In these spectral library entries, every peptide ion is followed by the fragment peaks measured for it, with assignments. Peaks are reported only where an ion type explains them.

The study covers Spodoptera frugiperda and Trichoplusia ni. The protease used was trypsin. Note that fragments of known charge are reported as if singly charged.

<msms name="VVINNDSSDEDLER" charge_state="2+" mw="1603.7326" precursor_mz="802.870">
<mz>158.092 171.149 175.119 185.165 199.144 213.160 228.134 229.094 230.077 304.162 312.227 344.120 417.246 457.206 532.273 643.299 661.315 776.343 863.374 932.390 950.406 1065.434 1162.452 1179.475 1276.494 1293.519 1389.586 1406.600</mz>
<intensity>5 95 51 10 100 5 24 10 4 11 7 5 38 4 16 7 34 17 27 6 69 36 11 41 26 64 11 29</intensity>
<annotation>"y1-NH3" "a2" "y1" "VI-CO internal" "b2" "VI internal" "IN internal" "NN internal" "ND internal" "y2" "b3" "NND internal" "y3" "INND internal" "y4" "y5-H2O" "y5" "y6" "y7" "y8-H2O" "y8" "y9" "y10-NH3" "y10" "y11-NH3" "y11" "y12-NH3" "y12"</annotation>
</msms>
Conf.: confident